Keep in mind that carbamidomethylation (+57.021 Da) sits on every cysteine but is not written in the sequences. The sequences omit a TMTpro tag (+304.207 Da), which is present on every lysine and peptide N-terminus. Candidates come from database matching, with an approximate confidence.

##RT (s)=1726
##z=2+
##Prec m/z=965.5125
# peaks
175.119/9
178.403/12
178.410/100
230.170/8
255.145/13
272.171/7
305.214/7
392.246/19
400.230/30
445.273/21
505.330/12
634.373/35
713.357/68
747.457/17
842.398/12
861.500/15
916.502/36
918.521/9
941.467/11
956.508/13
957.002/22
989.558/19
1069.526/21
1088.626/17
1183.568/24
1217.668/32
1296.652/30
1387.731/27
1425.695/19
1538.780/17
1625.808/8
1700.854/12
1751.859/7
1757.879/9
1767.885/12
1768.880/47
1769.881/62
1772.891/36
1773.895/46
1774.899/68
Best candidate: SLELNGAVEPSEGAPR
Match confidence: very strong
Alternative assignments: none close
PTMs: only the fixed ones | Chemical formula: C76[13C]7H137N21[15N]2O29 | Error: -1.2 ppm | Explained intensity: 48% | Bond coverage: 12 of 15 | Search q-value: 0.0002 | Source protein: Striatin-4 (STRN4, Q9NRL3) | Position in protein: 206-221 | Organism: Homo sapiens | Order not fixed by the main ion series: P10-E12, G13-A14
Fragment matches:
  175.119 y_1
  255.145 y_2-NH3
  272.171 y_2
  305.214 cleaved tag
  392.246 b_1
  400.230 y_4
  505.330 b_2
  634.373 b_3
  713.357 y_7
  747.457 b_4
  842.398 y_8
  861.500 b_5
  918.521 b_6
  941.467 y_9
  956.508 precursor-H2O++
  957.002 precursor-NH3++
  989.558 b_7
  1069.526 y_11
  1088.626 b_8
  1183.568 y_12
  1217.668 b_9
  1296.652 y_13
  1425.695 y_14
  1538.780 y_15

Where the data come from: The origin of the sample is Homo sapiens. Conditions of this sample: strain: HCT116; material: cell lysate; extract: soluble fraction after 48-58 °C heat gradient; multiplexed treatments: water control, O-acetyl-ADP-ribose, ADP-ribose, nicotinamide, NAD, AMP (1 mM each). The proteins underwent trypsin digestion. The mass spectrometer used was Orbitrap Fusion Lumos, with HCD as the fragmentation method.